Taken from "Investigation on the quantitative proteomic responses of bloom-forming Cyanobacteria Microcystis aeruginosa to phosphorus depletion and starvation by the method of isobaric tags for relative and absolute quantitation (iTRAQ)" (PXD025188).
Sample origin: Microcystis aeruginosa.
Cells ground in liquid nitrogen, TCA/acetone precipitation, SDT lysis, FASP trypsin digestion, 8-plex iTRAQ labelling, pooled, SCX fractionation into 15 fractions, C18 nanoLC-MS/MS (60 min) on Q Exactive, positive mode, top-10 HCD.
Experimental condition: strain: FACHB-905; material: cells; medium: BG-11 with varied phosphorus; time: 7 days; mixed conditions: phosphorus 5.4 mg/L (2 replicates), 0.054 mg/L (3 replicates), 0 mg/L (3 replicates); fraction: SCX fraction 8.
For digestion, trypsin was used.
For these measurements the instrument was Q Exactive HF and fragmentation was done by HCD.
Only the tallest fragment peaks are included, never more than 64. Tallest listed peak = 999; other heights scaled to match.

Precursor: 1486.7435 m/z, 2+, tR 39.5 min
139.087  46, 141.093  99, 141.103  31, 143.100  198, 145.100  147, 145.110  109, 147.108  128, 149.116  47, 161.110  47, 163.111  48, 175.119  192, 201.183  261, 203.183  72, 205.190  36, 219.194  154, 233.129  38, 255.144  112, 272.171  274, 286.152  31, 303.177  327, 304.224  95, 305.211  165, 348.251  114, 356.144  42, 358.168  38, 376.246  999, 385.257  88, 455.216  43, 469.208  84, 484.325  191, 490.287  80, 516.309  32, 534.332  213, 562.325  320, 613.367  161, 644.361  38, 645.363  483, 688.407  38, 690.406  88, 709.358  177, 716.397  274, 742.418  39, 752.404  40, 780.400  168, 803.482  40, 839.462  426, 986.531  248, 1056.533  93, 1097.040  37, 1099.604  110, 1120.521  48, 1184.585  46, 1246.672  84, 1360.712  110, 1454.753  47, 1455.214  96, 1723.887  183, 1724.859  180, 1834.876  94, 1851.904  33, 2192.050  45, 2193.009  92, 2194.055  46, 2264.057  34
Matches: {"(itraq8)-AWM(ox)APQDQPHENFIFPEEVLPR selected as M+1": "firm"}
PTMs: an iTRAQ 8-plex tag on the N-terminus and oxidation on M3
Cleavages seen: 17 of 21
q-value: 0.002
Protein's organism: Microcystis aeruginosa
Neutral mass: 2971.472 Da (M+1 peak)
Stretches of unproven order: P5-D7, P9-E11
Fragment assignments: 175.119 y1, 255.144 y2-NH3, 272.171 y2, 305.211 whole tag, 348.251 a1, 356.144 internal PEE, 376.246 b1, 385.257 y3, 455.216 internal PEEV, 484.325 y4, 534.332 a2, 562.325 b2, 613.367 y5, 645.363 b3-CH4SO, 709.358 b3, 716.397 b4-CH4SO, 742.418 y6, 752.404 a4, 780.400 b4, 839.462 y7, 986.531 y8, 1056.533 b7-CH4SO, 1099.604 y9, 1120.521 b7, 1246.672 y10, 1360.712 y11, 1723.887 y14, 1834.876 y15-NH3, 1851.904 y15, 2192.050 y18